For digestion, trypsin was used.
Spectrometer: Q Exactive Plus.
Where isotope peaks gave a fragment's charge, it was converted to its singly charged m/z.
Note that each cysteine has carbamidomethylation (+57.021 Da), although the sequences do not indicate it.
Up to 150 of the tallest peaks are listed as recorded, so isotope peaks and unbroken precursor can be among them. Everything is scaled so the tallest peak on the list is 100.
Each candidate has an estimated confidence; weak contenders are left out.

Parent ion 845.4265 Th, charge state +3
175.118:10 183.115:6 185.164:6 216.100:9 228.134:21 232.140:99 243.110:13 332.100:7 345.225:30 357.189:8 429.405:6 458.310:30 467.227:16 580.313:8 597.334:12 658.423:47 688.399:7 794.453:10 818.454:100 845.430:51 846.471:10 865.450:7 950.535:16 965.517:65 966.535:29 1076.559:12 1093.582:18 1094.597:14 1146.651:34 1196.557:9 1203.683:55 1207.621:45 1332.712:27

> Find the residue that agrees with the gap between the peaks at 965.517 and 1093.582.
Spacing 128.065 -> glutamine (Q), residue mass 128.059.

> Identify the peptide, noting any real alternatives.
LNQGALSQADESLNQFCSILIGR
Posterior probability: 99%
Could also be: none found

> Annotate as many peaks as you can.
175.118 y1 | 228.134 b2 | 232.140 y2 | 243.110 internal NQ | 345.225 y3 | 458.310 y4 | 467.227 b5-NH3 | 580.313 b6-NH3 | 597.334 b6 | 658.423 y6 | 818.454 y7 | 845.430 prec^3 | 865.450 b9-H2O | 965.517 y8 | 1076.559 y9-NH3 | 1093.582 y9 | 1196.557 b12-H2O | 1207.621 y10